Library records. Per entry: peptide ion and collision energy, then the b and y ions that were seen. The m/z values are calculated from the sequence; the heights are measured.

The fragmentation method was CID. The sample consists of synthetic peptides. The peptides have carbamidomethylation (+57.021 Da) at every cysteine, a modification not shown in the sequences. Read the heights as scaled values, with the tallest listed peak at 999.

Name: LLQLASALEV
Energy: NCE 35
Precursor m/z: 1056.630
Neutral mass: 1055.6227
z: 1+
	355.234 / 20 b3
	468.318 / 30 b4
	518.282 / 20 y5
	539.355 / 70 b5
	589.319 / 30 y6
	626.387 / 50 b6
	697.424 / 260 b7
	702.403 / 30 y7
	810.508 / 609 b8
	830.462 / 30 y8
	939.551 / 999 b9
	943.546 / 20 y9
END

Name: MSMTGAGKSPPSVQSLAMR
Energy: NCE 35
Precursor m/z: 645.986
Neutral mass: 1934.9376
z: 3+
	219.080 / 40 b2
	245.644 / 10 y4^2+
	306.159 / 40 y2
	350.120 / 30 b3
	353.189 / 90 y6^2+
	377.197 / 160 y3
	382.675 / 20 b8^2+
	402.723 / 50 y7^2+
	426.191 / 20 b9^2+
	446.239 / 50 y8^2+
	451.168 / 130 b4
	474.717 / 70 b10^2+
	490.281 / 210 y4
	494.766 / 40 y9^2+
	508.189 / 60 b5
	523.244 / 40 b11^2+
	543.292 / 879 y10^2+
	566.760 / 50 b12^2+
	577.313 / 460 y5
	579.227 / 160 b6
	586.808 / 210 y11^2+
	616.294 / 220 b13^2+
	636.248 / 40 b7
	679.366 / 589 y13^2+
	680.323 / 340 b14^2+
	705.371 / 440 y6
	714.885 / 420 y14^2+
	723.839 / 60 b15^2+
	743.396 / 999 y15^2+
	764.343 / 110 b8
	780.381 / 90 b16^2+
	793.920 / 809 y16^2+
	804.440 / 80 y7
	815.900 / 50 b17^2+
	851.375 / 310 b9
	859.440 / 390 y17^2+
	881.420 / 90 b18^2+
	891.472 / 70 y8
	902.956 / 280 y18^2+
	948.428 / 30 b10
	988.524 / 100 y9
	1085.577 / 30 y10
	1132.513 / 30 b12
	1172.609 / 20 y11
	1231.581 / 40 b13
END

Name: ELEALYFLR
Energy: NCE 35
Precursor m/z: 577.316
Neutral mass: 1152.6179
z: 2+
	175.119 / 40 y1
	243.134 / 40 b2
	288.203 / 150 y2
	372.177 / 30 b3
	435.271 / 579 y3
	443.214 / 30 b4
	456.253 / 40 y7^2+
	512.795 / 20 y8^2+
	556.298 / 190 b5
	598.335 / 999 y4
	711.419 / 270 y5
	719.361 / 70 b6
	782.456 / 170 y6
	866.429 / 60 b7
	911.499 / 150 y7
	979.513 / 70 b8
END

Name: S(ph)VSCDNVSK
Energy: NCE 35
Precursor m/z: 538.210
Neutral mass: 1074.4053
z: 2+
	234.145 / 200 y2
	267.074 / 270 b2
	333.213 / 90 y3
	354.106 / 140 b3
	405.177 / 110 y7^2+
	447.256 / 120 y4
	454.711 / 140 y8^2+
	514.137 / 70 b4
	562.283 / 140 y5
	629.164 / 80 b5
	722.314 / 230 y6
	743.207 / 30 b6
	809.346 / 999 y7
	842.275 / 160 b7
	929.307 / 20 b8
END

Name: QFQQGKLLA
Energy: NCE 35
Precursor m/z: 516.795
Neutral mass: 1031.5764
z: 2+
	203.139 / 82 y2
	276.134 / 71 b2
	315.203 / 31 y6^2+
	316.223 / 112 y3
	359.188 / 20 b6^2+
	379.232 / 102 y7^2+
	404.193 / 296 b3
	415.730 / 235 b7^2+
	444.318 / 82 y4
	452.766 / 336 y8^2+
	472.272 / 999 b8^2+
	501.340 / 255 y5
	532.251 / 61 b4
	589.273 / 41 b5
	629.398 / 61 y6
	717.368 / 71 b6
	757.457 / 112 y7
	830.452 / 184 b7
	943.536 / 20 b8
END

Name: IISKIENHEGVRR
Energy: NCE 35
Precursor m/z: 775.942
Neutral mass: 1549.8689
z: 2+
	227.175 / 20 b2
	314.207 / 50 b3
	331.220 / 80 y2
	377.209 / 10 y6^2+
	399.740 / 10 b7^2+
	434.231 / 150 y7^2+
	442.302 / 160 b4
	487.310 / 559 y4
	498.752 / 50 y8^2+
	555.386 / 290 b5
	561.301 / 40 b10^2+
	610.835 / 220 b11^2+
	616.353 / 50 y5
	619.342 / 210 y10^2+
	662.858 / 410 y11^2+
	684.429 / 589 b6
	688.886 / 230 b12^2+
	719.400 / 240 y12^2+
	753.411 / 579 y6
	798.472 / 130 b7
	867.454 / 749 y7
	935.531 / 270 b8
	996.497 / 110 y8
	1064.573 / 809 b9
	1109.581 / 120 y9
	1121.595 / 30 b10
	1220.663 / 240 b11
	1237.676 / 40 y10
	1324.708 / 20 y11
	1376.765 / 999 b12
END

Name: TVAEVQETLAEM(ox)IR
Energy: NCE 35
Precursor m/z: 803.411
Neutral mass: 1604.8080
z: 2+
	272.160 / 40 b3
	288.203 / 100 y2
	401.203 / 120 b4
	435.238 / 360 y3
	500.271 / 200 b5
	553.779 / 10 y9^2+
	564.281 / 809 y4
	603.313 / 30 y10^2+
	628.330 / 90 b6
	635.318 / 999 y5
	667.835 / 30 y11^2+
	703.353 / 390 y12^2+
	748.402 / 360 y6
	757.373 / 230 b7
	849.450 / 509 y7
	858.420 / 100 b8
	971.504 / 230 b9
	978.492 / 440 y8
	1042.542 / 250 b10
	1106.551 / 669 y9
	1171.584 / 210 b11
	1205.620 / 220 y10
	1318.620 / 110 b12
	1334.662 / 80 y11
	1405.699 / 80 y12
	1431.704 / 180 b13
END